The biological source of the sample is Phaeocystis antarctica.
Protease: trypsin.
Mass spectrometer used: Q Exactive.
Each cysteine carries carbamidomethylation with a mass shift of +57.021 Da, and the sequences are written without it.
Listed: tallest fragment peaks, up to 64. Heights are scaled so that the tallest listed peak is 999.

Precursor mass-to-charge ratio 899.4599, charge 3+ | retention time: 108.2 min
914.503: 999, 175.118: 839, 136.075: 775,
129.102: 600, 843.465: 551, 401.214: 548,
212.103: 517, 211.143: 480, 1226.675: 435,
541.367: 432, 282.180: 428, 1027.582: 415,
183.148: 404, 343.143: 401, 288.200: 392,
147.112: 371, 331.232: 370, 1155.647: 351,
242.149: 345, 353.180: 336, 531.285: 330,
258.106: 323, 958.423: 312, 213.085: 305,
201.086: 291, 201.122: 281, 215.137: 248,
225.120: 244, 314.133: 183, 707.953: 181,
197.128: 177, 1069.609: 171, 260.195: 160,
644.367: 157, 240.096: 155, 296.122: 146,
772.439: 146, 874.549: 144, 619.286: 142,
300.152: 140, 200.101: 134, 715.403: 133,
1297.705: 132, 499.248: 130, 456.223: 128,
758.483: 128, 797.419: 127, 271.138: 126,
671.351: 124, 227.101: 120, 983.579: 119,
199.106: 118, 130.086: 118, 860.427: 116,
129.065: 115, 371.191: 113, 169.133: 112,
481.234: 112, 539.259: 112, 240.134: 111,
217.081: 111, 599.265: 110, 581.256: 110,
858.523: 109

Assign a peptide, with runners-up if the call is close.
EQLQSDAADLQAEAAQLAAQLNEIR
How sure: fairly confident, 90%

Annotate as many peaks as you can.
175.12 = y1, 288.20 = y2, 531.29 = y4, 644.37 = y5, 772.44 = y6, 843.47 = y7, 914.50 = y8, 1027.58 = y9, 1155.65 = y10, 1226.68 = y11, 1297.71 = y12, 258.11 = b2, 371.19 = b3, 499.25 = b4, 240.10 = b2-18, 353.18 = b3-18, 481.23 = b4-18, 271.14 = int AAQ, 300.15 = int ADL

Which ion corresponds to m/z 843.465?
The ion at m/z 843.465 is y7, corresponding to the last 7 residues (AQLNEIR), charge 1+.

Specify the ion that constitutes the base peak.
m/z 914.503 is due to y8, that is, the last 8 residues (AAQLNEIR), charge 1+.

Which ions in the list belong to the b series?
b2, b3 and b4.

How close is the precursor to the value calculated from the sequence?
Theoretical m/z 899.4544; mass error +6.1 ppm.